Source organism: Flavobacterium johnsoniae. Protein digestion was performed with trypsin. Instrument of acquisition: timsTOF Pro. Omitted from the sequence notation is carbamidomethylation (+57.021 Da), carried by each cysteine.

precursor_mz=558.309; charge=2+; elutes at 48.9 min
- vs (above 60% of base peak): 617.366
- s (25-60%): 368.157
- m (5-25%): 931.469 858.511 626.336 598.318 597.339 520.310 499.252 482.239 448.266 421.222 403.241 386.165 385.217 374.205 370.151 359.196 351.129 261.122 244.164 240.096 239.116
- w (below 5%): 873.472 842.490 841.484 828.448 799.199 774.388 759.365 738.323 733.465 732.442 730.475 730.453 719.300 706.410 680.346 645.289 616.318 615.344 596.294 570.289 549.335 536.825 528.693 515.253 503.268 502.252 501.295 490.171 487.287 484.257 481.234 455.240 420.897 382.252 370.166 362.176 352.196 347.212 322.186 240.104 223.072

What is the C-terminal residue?
K = lysine.

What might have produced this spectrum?
1) EQQIPYIPK (near certain, 99%)

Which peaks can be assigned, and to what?
y(2) at 244.164 | y(4) at 520.310 | y(5) at 617.366 | y(6) at 730.453 | y(7) at 858.511 | b(3) at 386.165 | b(4) at 499.252 | b(5) at 596.294 | b(6) at 759.365 | y(7)-17 at 841.484 | b(2)-18 at 240.096 | b(3)-18 at 368.157 | b(4)-18 at 481.234 | PY internal at 261.122 | IPY internal at 374.205 | IPYI internal at 487.287